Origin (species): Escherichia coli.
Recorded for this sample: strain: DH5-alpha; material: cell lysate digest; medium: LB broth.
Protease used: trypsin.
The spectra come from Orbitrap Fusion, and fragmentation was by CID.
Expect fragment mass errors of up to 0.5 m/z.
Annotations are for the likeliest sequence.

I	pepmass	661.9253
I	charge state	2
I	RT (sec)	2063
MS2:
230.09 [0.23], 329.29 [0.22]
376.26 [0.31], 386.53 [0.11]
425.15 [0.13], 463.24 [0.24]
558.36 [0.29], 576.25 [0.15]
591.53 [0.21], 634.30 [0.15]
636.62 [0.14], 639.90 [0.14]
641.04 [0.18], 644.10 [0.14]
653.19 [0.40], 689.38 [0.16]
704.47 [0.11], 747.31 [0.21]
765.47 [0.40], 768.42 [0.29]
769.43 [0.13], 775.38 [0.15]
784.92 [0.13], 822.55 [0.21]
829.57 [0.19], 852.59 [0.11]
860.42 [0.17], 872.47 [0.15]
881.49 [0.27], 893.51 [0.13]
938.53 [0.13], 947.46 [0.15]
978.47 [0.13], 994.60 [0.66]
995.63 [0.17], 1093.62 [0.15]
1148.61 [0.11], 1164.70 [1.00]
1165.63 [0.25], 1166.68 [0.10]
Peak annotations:
ion	m/z
y7	765.47
y8	893.51
y9	994.60
b1	329.29
b3	558.36
b5	768.42
b6	881.49
b7	938.53
b9	1148.61
y4-NH3	425.15
prec-H2O^2	653.19
b5 iso1	769.43
y9 iso1	995.63
Matches: {"[TMT6plex]-VTQPIIGPLR": "99%"}
PTMs: a TMT 6/10/11-plex tag on the N-terminus; Calculated mass: 1321.8285 Da; Precursor mass error: +5.7 ppm; Protein: Uncharacterized protein YggT (yggT, P64566); Protein's organism: Escherichia coli; Residues the ladder does not order: P4-I5, P8-L9